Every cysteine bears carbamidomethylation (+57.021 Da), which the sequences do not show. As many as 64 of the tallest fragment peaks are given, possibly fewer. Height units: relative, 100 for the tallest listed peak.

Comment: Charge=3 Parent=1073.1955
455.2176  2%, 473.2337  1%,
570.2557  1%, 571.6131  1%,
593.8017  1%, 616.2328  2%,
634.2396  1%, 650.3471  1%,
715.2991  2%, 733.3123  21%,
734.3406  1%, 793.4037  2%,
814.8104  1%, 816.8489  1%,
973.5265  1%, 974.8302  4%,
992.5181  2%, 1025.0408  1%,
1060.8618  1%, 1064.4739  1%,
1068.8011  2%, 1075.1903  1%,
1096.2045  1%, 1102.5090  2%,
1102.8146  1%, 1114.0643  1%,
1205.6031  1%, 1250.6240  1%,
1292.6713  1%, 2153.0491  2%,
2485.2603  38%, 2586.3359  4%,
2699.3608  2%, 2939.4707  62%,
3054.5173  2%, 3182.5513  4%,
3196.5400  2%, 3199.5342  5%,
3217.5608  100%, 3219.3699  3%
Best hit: YDPGSNVPYEIENGVVWLTYKPADYSLK
Conf.: weak
Neutral mass: 3216.565 Da
Peak annotations:
455.2176  2% (unknown), 473.2337  1% (unknown),
570.2557  1% (unknown), 571.6131  1% (unknown),
593.8017  1% (unknown), 616.2328  2% (b6-H2O),
634.2396  1% (b6), 650.3471  1% (unknown),
715.2991  2% (b7-H2O), 733.3123  21% (b7),
734.3406  1% (unknown), 793.4037  2% (y7),
814.8104  1% (unknown), 816.8489  1% (unknown),
973.5265  1% (unknown), 974.8302  4% (unknown),
992.5181  2% (unknown), 1025.0408  1% (unknown),
1060.8618  1% (unknown), 1064.4739  1% (unknown),
1068.8011  2% (unknown), 1075.1903  1% (unknown),
1096.2045  1% (unknown), 1102.5090  2% (unknown),
1102.8146  1% (unknown), 1114.0643  1% (unknown),
1205.6031  1% (unknown), 1250.6240  1% (unknown),
1292.6713  1% (y22²⁺), 2153.0491  2% (unknown),
2485.2603  38% (y21), 2586.3359  4% (unknown),
2699.3608  2% (unknown), 2939.4707  62% (y26),
3054.5173  2% (y27), 3182.5513  4% (unknown),
3196.5400  2% (unknown), 3199.5342  5% (unknown),
3217.5608  100% (precursor), 3219.3699  3% (unknown)

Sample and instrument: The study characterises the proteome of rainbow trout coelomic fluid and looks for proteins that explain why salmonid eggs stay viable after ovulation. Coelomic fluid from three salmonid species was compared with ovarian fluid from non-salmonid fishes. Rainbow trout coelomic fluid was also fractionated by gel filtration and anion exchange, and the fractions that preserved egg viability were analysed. Protease for the digest: trypsin. The mass spectrometer used for acquisition was timsTOF Pro.